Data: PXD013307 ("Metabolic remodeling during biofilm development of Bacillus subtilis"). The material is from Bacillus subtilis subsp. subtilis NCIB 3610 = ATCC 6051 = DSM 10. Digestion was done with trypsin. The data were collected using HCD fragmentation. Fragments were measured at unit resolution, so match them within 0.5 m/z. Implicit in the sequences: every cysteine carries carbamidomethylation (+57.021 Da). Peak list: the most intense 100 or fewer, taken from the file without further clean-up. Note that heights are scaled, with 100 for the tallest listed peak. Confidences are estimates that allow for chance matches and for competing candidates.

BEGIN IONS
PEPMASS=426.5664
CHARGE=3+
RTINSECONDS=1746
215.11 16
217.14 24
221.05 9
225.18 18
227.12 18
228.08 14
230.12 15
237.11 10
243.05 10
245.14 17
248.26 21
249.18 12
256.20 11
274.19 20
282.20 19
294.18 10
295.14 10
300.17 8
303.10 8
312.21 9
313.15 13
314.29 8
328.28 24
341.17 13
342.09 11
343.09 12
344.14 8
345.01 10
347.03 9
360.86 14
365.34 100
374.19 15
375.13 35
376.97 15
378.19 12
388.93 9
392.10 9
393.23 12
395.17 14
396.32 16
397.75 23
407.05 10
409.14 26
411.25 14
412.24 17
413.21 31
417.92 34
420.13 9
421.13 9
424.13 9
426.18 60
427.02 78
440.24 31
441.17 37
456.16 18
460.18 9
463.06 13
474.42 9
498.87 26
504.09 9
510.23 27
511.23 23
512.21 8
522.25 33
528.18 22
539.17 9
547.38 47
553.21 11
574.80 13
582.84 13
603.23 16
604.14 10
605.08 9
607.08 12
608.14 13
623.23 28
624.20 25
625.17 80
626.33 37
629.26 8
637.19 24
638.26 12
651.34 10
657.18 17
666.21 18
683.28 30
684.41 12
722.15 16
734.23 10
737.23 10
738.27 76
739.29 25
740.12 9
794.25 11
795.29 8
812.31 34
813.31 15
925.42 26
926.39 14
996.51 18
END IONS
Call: ALPAIEGDHNLK 0.99
PTMs: none
Formula: C56H92N16O18
Calculated mass: 1276.6776 Da
Precursor mass error: -0.1 ppm
Share of listed intensity explained: 20%
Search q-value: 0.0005
Source protein: Acetyl-coenzyme A synthetase (acsA, P39062)
Protein positions: 5-16
Observed mass: 1276.677 Da
Residues whose order the peaks leave open: A1-L2, G7-H9, N10-K12
Fragment matches:
m/z 374.19: y3
m/z 683.28: y6
m/z 812.31: y7
m/z 925.42: y8
m/z 996.51: y9
m/z 498.87: y9(2+)
m/z 547.38: y10(2+)
m/z 365.34: y10(3+)
m/z 282.20: b3
m/z 375.13: b8-H2O(2+)
m/z 684.41: y6 13C
m/z 813.31: y7 13C
m/z 926.39: y8 13C